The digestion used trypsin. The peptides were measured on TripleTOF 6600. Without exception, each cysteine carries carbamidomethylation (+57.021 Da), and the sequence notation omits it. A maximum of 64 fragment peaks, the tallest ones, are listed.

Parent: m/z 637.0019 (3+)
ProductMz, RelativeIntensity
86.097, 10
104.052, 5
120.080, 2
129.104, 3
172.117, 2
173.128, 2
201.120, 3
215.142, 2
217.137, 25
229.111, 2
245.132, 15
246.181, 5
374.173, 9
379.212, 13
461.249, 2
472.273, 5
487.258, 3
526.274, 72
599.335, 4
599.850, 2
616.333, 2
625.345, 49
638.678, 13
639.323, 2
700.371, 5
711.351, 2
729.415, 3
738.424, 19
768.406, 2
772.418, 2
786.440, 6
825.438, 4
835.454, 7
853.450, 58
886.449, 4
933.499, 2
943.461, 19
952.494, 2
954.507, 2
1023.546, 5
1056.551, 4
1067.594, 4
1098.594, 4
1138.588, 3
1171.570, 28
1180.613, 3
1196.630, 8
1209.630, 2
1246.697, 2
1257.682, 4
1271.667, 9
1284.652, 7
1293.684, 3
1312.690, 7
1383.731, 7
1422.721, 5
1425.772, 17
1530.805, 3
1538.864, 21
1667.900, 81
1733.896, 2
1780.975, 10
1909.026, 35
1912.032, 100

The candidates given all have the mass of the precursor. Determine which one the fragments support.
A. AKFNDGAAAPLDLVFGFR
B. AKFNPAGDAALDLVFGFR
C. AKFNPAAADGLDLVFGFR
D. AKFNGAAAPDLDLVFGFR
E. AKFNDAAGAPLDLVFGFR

C, sequence AKFNPAAADGLDLVFGFR. Match counts for b and y ions: 12 for A, 12 for B, 17 for C, 12 for D and 12 for E.

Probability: 0.99
Matched peaks: 379.212 is y3, 526.274 is y4, 625.345 is y5, 738.424 is y6, 853.450 is y7, 1023.546 is y9, 1138.588 is y10, 1209.630 is y11, 461.249 is b4, 700.371 is b7, 886.449 is b9, 943.461 is b10, 1056.551 is b11, 1171.570 is b12, 1284.652 is b13, 1383.731 is b14, 1530.805 is b15, 835.454 is y7-H2O, 86.097 is immonium L/I, 120.080 is immonium F